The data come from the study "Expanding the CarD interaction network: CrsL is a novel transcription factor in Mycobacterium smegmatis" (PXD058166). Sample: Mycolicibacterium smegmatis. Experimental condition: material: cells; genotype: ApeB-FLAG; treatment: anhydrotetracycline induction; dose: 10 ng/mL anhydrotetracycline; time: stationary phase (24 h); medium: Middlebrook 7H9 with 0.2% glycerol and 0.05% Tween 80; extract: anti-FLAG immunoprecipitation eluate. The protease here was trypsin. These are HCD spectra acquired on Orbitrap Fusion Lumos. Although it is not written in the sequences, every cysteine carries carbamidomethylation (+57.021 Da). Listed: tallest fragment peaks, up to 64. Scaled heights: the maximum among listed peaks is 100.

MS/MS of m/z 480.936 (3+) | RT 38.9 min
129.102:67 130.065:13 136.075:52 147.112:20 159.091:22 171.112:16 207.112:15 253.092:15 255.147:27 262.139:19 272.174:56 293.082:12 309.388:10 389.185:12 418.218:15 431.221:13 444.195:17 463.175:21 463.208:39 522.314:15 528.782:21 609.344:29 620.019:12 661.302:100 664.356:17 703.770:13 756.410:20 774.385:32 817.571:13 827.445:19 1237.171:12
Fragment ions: {"272.174": "y2", "522.314": "y4", "609.344": "y5", "756.410": "y6", "827.445": "y7", "664.356": "y13²⁺", "171.112": "b2", "528.782": "b11²⁺", "255.147": "y2-NH3"}
Rank 1: LGLTGTAAFSHLPR
Match probability: 0.99
Elemental formula: C65H105N19O18
Share of listed intensity explained: 29%
Bonds covered: 8 of 13
From protein: Probable hydrogen peroxide-inducible genes activator (MSMEI_1869, I7G596)
Location: 95-108
Organism: Mycolicibacterium smegmatis
Measured neutral mass: 1439.786 Da
Order taken from the database: L3-A7, P13-R14